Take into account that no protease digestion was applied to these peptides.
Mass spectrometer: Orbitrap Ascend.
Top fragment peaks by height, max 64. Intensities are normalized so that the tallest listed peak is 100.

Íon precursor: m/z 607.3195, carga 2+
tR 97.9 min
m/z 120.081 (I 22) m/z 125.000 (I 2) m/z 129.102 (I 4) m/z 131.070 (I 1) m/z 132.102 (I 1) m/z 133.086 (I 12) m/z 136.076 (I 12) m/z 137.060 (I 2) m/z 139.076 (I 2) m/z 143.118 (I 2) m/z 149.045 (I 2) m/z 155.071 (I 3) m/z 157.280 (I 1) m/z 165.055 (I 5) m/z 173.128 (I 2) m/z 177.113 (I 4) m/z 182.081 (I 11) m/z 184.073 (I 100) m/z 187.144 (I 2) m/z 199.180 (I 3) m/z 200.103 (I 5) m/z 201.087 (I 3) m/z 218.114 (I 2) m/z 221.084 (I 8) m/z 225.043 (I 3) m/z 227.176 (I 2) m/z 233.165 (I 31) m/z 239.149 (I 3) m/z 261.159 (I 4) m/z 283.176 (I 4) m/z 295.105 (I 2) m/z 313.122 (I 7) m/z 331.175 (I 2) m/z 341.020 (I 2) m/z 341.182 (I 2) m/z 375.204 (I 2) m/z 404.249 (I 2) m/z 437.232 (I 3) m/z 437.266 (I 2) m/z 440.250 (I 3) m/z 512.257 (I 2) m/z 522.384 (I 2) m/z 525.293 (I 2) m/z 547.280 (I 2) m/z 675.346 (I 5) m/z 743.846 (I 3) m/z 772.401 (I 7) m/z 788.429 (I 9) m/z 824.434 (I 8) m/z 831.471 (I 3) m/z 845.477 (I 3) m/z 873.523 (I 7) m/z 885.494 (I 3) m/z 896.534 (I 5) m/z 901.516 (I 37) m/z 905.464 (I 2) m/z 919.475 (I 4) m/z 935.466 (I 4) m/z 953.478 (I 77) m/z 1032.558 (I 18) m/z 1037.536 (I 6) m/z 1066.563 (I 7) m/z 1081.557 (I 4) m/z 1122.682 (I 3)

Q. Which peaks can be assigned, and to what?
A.
  182.081 y1 +Y
  313.122 y2 +M
  824.434 y6
  953.478 y7 +E
  1066.563 y8 +I
  261.159 b2 +FI
  675.346 b5 +EER
  788.429 b6 +L
  901.516 b7 +L
  1032.558 b8 +M
  935.466 y7-H2O
  233.165 a2
  873.523 a7
  199.180 internal-LL-CO
  227.176 internal-LL
  120.081 imm(F)
  136.076 imm(Y)

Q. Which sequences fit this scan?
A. FIEERLLMY
Probability: 99%

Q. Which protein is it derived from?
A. Endoribonuclease ZC3H12A (ZC3H12A, Q5D1E8), residues 259 to 267; it is shared, with other genes numbering 1.

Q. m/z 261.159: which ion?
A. m/z 261.159 is labelled b2, which refers to the first 2 residues (FI), charge 1+.

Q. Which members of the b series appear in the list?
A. b2, b5, b6, b7 and b8.